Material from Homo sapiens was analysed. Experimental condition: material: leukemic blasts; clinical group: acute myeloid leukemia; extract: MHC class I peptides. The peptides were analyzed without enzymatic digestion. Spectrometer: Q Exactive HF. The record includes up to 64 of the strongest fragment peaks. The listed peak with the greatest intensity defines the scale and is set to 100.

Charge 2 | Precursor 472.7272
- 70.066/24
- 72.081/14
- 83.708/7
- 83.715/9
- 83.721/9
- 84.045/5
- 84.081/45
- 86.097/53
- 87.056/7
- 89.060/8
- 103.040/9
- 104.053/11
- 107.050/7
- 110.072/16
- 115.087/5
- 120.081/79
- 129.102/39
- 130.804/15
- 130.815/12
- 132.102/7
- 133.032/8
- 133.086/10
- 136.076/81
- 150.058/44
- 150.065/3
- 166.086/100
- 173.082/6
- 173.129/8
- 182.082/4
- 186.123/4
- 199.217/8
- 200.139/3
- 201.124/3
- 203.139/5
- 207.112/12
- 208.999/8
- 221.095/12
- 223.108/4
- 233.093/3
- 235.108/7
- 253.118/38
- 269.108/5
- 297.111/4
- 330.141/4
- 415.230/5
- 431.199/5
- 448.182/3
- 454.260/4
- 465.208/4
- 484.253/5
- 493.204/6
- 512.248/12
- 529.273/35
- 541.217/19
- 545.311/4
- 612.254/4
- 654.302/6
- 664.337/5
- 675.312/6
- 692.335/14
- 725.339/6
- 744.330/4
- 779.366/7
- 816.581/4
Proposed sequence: KASGANYSF, 99%
PTMs: none
Formula: C42H61N11O14
Theoretical neutral mass: 943.4399 Da
Mass error: -0.1 ppm
Backbone bonds with an ion: 5 of 8
Organism: Homo sapiens
Order not shown by the fragments: K1-A2, S3-A5
Peak identities:
imm(K-NH3)	84.08
imm(N)	87.06
imm(F)	120.08
imm(Y)	136.08
y1	166.09
b2	200.14
y2-H2O	235.11
y2	253.12
SGAN internal	330.14
b5	415.23
b6-NH3	512.25
b6	529.27
a7	664.34
b7-NH3	675.31
b7	692.34
b8	779.37